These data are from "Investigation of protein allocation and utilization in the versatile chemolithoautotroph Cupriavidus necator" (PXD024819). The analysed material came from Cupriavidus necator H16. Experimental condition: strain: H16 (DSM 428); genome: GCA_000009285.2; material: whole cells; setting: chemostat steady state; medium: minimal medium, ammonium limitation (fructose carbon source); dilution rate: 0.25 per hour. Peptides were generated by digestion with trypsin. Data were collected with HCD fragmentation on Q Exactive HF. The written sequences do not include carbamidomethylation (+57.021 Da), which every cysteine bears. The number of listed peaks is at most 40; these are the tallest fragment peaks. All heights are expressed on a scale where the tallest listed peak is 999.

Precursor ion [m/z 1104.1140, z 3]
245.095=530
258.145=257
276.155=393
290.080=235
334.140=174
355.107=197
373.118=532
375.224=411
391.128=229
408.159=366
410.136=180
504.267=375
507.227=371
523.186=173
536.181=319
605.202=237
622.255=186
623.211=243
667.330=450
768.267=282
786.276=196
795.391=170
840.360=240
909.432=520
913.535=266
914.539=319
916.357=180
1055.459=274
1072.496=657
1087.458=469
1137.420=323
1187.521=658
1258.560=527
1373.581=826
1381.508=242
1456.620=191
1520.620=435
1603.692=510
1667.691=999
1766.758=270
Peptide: ECTYSYFADPM(ox)YVFM(ox)DADYNQYEVEK [99%]
Mods: oxidation on M11 and oxidation on M15
Formula: C148H200N30O51S3
Calculated mass: 3309.3141 Da
Precursor mass error: +1.8 ppm
Backbone bonds with an ion: 17 of 25
Organism: Cupriavidus necator
Observed mass: 3309.320 Da
Residues whose order the peaks leave open: E1-C2, Y4-D9, P10-M11, E25-K26
Matched peaks: 245.095 PM(ox) internal, 258.145 y2-H2O, 276.155 y2, 290.080 b2, 334.140 FAD internal, 373.118 b3-H2O, 375.224 y3, 391.128 b3, 408.159 PM(ox)Y internal, 410.136 FM(ox)D internal, 504.267 y4, 507.227 PM(ox)YV internal, 523.186 DPM(ox)Y internal, 536.181 b4-H2O, 623.211 b5-H2O, 667.330 y5, 786.276 b6-H2O, 795.391 y6, 909.432 y7, 1055.459 y8-NH3, 1072.496 y8, 1087.458 y17 2+, 1137.420 b9, 1187.521 y9, 1258.560 y10, 1373.581 y11, 1381.508 b11, 1456.620 y12-CH4SO, 1520.620 y12, 1603.692 y13-CH4SO, 1667.691 y13, 1766.758 y14